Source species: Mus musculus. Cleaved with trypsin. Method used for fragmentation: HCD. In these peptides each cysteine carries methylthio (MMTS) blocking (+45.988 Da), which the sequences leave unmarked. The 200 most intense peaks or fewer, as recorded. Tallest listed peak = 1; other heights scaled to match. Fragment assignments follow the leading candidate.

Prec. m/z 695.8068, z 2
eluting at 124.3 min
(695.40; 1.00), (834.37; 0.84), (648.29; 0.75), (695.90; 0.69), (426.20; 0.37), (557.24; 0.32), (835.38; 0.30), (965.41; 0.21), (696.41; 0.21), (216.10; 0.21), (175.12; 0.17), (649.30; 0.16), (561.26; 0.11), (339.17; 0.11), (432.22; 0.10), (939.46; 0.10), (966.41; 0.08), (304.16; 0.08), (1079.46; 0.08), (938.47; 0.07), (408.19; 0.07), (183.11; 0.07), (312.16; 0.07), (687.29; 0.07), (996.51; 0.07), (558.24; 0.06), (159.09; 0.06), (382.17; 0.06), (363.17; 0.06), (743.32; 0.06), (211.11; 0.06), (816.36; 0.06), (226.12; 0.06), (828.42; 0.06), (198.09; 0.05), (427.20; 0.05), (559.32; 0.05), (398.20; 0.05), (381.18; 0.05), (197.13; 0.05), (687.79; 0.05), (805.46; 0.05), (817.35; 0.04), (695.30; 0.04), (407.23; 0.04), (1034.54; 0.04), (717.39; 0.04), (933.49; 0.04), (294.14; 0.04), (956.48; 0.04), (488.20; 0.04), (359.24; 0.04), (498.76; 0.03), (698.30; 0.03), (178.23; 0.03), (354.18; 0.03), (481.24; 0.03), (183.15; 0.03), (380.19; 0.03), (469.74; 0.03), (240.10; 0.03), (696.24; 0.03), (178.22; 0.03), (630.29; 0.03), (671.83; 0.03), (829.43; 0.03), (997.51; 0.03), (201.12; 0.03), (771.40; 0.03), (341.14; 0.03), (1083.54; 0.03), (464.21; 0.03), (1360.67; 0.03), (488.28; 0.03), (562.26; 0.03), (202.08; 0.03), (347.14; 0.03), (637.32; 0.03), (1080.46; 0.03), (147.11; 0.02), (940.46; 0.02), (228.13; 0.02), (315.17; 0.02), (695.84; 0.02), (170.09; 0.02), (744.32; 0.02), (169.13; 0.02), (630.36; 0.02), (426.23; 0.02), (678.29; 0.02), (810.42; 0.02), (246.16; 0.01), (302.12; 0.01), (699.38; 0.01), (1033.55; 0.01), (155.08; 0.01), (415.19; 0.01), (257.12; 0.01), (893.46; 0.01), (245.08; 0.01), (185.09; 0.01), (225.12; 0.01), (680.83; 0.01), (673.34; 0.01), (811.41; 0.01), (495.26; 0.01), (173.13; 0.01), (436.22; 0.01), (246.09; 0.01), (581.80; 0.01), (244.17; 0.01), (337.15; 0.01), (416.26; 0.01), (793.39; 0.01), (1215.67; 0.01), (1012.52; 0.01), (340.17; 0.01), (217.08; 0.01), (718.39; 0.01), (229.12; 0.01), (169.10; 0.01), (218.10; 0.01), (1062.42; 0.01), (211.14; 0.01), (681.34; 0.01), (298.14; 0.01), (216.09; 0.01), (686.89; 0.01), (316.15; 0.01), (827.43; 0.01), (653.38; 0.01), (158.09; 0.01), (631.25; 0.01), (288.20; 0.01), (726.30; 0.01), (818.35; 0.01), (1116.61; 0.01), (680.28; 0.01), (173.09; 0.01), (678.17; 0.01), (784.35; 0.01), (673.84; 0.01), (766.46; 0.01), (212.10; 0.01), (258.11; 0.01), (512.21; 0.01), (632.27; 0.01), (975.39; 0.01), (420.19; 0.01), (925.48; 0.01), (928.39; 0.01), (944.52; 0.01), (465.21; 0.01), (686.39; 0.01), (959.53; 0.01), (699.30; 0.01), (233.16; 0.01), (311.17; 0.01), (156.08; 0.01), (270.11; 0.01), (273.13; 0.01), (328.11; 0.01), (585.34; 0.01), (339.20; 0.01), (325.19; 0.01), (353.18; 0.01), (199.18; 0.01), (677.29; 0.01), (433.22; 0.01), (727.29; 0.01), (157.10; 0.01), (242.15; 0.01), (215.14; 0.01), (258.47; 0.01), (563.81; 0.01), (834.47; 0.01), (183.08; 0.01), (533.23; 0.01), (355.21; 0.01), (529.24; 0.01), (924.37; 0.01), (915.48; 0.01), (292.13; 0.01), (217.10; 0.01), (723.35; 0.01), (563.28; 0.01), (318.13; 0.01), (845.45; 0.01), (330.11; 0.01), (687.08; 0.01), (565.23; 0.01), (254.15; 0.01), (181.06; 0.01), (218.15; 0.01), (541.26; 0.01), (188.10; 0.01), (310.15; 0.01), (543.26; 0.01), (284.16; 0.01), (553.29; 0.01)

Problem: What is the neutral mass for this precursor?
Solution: M = (m/z − 1.00728) × 2 = 1389.599 Da.

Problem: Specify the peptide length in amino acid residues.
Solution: 11 residues.

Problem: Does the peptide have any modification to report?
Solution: Reportable modification: yes; cyclisation to pyroglutamate on the N-terminus.

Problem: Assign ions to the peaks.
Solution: 158.09 y1-NH3 | 159.09 W immonium | 173.13 int VT-CO | 175.12 y1 | 183.11 a2 | 188.10 int TN-CO | 198.09 int TN-H2O | 201.12 int VT | 211.11 b2 | 216.10 int TN | 217.08 int SE | 217.10 int TN M+1 | 218.10 int NM-CO | 240.10 int EQ-H2O | 246.09 int NM | 258.11 int EQ | 284.16 a3 | 294.14 b3-H2O | 304.16 y2 | 312.16 b3 | 315.17 int VTN | 318.13 int MW | 347.14 int TNM | 398.20 a4 | 408.19 b4-H2O | 415.19 y3-NH3 | 426.20 b4 | 427.20 b4 M+1 | 432.22 y3 | 433.22 y3 M+1 | 529.24 a5 | 543.26 y4-H2O | 557.24 b5 | 558.24 b5 M+1 | 561.26 y4 | 562.26 y4 M+1 | 630.29 y5-H2O | 648.29 y5 | 649.30 y5 M+1 | 687.29 precursor-NH3²⁺ | 687.79 precursor-NH3²⁺ M+1 | 726.30 b6-NH3 | 743.32 b6 | 744.32 b6 M+1 | 816.36 y6-H2O | 817.35 y6-NH3 | 818.35 y6-NH3 M+1 | 834.37 y6 | 835.38 y6 M+1 | 965.41 y7 | 966.41 y7 M+1 | 1062.42 y8-NH3 | 1079.46 y8 | 1080.46 y8 M+1

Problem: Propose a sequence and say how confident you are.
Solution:
1. (-17.03)-QVTNMWSEQER, firm, 99%